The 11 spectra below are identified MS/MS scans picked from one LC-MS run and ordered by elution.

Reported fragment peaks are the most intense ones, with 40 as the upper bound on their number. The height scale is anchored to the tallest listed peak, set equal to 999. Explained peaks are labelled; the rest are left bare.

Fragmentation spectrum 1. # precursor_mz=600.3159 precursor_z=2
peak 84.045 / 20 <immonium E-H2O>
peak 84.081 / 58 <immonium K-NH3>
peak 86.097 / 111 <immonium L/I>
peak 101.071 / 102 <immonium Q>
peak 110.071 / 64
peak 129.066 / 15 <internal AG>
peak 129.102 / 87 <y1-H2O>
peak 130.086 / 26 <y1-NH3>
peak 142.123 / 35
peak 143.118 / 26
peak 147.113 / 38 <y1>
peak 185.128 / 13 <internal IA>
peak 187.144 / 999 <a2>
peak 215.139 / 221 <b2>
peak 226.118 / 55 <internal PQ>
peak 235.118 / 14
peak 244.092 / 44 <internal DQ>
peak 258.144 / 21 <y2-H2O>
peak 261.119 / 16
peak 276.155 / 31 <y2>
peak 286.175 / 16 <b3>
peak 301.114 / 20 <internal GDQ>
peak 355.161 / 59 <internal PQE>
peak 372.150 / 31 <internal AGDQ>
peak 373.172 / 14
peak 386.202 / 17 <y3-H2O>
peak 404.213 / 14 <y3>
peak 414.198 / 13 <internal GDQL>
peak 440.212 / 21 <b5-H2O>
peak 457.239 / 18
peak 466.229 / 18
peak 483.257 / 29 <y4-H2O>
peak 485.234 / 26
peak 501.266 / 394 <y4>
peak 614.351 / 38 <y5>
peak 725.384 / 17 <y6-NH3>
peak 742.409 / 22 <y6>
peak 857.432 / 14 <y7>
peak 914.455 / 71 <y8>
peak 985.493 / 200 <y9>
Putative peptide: TIAGDQLPQEK
Reliability: firm
Calculated mass: 1198.6194 Da

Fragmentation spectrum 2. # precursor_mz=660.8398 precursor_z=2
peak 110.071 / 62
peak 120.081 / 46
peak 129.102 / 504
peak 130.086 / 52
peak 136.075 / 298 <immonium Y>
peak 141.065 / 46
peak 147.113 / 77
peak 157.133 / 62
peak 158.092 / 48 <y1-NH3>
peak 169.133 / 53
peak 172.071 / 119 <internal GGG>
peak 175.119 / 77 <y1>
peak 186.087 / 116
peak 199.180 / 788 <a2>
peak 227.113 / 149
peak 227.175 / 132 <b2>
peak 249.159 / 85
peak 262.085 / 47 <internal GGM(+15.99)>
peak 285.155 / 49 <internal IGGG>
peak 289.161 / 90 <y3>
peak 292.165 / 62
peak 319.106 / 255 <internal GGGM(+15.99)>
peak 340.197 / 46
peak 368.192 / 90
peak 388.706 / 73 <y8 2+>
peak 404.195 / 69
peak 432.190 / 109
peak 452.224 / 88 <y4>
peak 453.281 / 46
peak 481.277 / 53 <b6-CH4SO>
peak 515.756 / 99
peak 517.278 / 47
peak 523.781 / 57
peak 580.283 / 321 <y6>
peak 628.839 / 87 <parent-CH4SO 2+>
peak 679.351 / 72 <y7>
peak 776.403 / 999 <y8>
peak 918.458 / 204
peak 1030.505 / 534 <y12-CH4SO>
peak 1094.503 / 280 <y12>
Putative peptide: IIGGGM(+15.99)PVGAYGGR
Reliability: firm
Calculated mass: 1319.6656 Da

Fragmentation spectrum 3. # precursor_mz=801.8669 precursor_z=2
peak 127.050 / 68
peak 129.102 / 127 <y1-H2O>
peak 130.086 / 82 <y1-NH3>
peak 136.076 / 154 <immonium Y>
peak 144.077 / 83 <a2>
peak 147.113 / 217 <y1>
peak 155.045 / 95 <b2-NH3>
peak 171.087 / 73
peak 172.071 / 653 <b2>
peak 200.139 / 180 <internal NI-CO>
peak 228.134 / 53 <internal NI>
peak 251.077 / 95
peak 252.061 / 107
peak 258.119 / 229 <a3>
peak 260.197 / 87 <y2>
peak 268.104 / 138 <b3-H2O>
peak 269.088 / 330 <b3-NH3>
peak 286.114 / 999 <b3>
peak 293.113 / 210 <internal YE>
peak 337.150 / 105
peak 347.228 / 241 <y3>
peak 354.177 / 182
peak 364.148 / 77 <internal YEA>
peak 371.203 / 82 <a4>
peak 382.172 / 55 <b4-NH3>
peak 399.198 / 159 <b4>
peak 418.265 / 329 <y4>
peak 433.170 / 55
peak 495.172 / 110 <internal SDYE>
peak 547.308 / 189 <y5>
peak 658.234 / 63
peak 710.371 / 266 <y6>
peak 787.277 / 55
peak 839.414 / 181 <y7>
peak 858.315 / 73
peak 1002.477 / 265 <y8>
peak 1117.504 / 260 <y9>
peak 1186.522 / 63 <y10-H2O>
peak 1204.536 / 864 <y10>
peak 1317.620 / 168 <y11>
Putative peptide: NGNISDYEYEASIK
Reliability: firm
Calculated mass: 1601.7209 Da

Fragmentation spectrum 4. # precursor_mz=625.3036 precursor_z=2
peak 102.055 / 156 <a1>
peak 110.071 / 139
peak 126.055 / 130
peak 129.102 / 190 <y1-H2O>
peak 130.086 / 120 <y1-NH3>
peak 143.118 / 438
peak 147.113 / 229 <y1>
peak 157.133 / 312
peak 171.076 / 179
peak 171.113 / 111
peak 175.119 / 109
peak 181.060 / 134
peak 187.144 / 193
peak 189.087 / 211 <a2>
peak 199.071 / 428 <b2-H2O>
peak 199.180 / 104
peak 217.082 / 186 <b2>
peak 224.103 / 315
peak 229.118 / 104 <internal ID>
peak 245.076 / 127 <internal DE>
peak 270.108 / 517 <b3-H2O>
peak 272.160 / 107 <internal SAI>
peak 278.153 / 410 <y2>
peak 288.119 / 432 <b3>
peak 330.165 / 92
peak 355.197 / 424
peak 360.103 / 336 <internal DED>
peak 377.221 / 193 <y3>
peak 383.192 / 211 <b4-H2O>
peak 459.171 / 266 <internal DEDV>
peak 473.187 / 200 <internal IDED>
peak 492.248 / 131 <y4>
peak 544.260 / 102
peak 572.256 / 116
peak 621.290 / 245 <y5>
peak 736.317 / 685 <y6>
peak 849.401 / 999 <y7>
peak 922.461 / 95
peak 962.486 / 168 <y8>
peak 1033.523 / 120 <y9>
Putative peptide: ESAIIDEDVMK
Reliability: firm
Calculated mass: 1248.5908 Da

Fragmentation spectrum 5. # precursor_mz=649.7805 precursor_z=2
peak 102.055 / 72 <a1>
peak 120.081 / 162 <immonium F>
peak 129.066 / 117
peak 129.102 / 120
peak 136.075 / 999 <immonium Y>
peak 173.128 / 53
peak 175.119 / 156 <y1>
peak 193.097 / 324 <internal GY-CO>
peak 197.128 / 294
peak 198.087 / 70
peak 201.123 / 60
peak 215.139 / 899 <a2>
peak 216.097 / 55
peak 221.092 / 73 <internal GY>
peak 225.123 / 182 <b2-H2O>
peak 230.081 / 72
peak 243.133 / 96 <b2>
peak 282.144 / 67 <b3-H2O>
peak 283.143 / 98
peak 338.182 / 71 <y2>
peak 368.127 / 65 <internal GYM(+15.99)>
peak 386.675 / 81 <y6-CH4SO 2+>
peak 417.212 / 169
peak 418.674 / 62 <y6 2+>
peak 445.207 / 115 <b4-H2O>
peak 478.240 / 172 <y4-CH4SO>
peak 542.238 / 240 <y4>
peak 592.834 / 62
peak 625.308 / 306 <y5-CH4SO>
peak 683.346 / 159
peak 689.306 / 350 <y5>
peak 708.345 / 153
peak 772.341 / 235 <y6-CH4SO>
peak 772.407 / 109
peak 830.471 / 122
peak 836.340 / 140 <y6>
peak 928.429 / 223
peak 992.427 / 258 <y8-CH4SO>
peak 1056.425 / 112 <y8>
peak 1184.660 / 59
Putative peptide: EIGYM(+15.99)FGM(+15.99)YR
Reliability: firm
Calculated mass: 1297.5471 Da

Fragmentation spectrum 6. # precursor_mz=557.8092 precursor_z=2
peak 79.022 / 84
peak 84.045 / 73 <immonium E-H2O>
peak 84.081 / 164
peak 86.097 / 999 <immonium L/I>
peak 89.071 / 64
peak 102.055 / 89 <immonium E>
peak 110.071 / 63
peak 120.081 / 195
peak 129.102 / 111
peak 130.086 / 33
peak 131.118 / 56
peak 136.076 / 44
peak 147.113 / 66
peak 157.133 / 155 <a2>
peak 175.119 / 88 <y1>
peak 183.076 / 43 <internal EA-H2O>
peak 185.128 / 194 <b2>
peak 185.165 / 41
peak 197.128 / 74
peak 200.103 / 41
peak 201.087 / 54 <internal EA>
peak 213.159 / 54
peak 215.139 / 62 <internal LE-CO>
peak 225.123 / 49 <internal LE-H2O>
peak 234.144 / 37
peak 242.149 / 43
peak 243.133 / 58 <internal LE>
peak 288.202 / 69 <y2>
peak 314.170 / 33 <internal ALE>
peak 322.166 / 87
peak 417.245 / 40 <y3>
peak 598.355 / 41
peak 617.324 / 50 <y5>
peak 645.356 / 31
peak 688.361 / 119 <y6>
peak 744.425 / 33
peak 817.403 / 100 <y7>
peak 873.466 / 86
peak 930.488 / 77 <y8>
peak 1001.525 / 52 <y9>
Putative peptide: IALEAAEELR
Reliability: firm
Calculated mass: 1113.6030 Da

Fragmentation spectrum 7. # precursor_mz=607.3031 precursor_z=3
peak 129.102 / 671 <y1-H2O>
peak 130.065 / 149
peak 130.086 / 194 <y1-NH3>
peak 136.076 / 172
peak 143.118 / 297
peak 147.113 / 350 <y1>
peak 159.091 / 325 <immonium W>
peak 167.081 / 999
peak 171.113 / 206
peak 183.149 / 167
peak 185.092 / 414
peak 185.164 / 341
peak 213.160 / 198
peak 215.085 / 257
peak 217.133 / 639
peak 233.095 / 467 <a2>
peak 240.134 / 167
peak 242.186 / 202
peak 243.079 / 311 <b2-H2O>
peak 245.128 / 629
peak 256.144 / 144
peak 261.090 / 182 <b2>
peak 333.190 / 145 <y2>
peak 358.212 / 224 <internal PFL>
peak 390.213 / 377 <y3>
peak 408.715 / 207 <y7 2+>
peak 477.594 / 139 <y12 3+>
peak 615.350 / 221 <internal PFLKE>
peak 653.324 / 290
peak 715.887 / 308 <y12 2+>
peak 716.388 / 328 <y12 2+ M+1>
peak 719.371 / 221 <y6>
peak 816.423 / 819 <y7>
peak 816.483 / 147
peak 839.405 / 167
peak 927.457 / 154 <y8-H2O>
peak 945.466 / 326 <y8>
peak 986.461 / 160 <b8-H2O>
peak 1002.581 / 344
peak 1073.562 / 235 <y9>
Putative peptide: EMEPFLKEPLSEGWK
Reliability: firm
Calculated mass: 1818.8862 Da

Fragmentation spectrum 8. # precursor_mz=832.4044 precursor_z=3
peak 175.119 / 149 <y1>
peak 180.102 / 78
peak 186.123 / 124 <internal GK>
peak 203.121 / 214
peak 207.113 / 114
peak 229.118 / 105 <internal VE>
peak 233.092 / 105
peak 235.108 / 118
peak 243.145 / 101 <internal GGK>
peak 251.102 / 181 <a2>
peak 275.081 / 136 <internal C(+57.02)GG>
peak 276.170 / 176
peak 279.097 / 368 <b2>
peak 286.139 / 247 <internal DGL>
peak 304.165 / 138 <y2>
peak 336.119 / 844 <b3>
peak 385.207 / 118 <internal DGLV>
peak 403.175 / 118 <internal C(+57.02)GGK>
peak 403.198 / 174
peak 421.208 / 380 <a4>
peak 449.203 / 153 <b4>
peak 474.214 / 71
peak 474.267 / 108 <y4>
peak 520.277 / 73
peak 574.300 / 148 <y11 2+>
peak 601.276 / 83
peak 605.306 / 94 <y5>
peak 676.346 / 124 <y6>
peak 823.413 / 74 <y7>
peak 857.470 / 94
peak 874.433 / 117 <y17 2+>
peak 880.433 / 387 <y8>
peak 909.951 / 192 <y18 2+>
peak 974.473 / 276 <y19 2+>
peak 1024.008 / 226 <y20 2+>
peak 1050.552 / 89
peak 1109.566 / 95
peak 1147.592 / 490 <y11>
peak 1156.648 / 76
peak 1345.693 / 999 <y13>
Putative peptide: YDGLVEAC(+57.02)GGKPTPGIGFAMGLER
Reliability: firm
Calculated mass: 2494.1985 Da

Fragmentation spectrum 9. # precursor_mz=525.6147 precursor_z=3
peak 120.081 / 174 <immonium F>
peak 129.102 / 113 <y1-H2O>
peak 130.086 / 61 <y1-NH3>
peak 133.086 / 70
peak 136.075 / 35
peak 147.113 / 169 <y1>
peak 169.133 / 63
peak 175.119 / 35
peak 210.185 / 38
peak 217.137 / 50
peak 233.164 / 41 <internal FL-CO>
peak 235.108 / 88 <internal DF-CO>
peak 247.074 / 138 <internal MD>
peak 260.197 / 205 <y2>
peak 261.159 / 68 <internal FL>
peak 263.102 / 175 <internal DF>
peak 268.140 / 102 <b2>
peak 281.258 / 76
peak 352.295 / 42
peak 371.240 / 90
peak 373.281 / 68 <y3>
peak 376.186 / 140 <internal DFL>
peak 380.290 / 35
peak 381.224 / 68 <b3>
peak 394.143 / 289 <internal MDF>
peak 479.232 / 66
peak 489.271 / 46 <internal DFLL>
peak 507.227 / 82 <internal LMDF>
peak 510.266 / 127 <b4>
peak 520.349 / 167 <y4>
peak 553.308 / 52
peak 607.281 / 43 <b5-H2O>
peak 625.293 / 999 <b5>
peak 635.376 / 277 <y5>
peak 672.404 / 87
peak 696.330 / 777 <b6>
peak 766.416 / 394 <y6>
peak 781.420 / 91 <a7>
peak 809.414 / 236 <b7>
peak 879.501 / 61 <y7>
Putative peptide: (-17.03)-QRIEDALMDFLLK
Reliability: firm
Calculated mass: 1573.8174 Da

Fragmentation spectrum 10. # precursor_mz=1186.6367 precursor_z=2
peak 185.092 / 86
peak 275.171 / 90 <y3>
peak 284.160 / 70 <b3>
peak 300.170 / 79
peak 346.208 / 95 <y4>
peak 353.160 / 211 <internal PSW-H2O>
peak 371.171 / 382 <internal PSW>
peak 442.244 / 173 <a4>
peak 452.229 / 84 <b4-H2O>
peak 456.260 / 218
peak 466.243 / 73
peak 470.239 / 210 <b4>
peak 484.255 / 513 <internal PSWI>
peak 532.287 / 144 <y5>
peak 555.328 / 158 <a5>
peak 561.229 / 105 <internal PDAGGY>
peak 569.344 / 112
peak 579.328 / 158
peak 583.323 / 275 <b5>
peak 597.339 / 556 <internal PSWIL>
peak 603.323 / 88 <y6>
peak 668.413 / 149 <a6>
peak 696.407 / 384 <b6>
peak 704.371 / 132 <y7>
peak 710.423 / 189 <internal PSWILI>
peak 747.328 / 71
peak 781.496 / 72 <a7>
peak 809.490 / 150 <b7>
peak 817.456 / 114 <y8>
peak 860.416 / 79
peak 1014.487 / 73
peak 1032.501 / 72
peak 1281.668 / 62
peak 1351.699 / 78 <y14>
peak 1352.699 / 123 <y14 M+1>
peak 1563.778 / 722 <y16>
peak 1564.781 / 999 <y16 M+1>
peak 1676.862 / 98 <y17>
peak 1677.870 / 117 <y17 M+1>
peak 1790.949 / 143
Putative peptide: VPSWILIPDAGGYSVLTAWAAGK
Reliability: firm
Calculated mass: 2371.2576 Da

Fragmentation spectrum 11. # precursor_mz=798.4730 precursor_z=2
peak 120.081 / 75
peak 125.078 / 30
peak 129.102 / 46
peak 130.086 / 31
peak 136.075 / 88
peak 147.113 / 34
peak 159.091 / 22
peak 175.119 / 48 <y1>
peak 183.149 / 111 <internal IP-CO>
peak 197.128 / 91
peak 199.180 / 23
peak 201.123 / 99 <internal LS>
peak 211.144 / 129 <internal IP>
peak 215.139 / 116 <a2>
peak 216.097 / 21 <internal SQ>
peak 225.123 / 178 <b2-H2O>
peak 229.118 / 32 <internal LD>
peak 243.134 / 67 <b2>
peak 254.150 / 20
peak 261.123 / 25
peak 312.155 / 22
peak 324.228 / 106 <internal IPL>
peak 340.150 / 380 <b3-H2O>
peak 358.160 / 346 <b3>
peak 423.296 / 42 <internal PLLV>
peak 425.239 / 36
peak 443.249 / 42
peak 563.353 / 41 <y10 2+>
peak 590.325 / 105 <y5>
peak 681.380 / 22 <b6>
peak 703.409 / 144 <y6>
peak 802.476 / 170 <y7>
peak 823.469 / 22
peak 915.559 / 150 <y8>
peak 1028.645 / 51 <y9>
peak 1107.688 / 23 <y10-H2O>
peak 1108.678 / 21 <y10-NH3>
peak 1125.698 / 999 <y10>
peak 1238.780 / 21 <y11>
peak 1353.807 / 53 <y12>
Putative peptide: ELDIPLLVLSQLSR
Reliability: firm
Calculated mass: 1594.9294 Da

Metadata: Cleavage enzyme: trypsin. Setup: Q Exactive, HCD.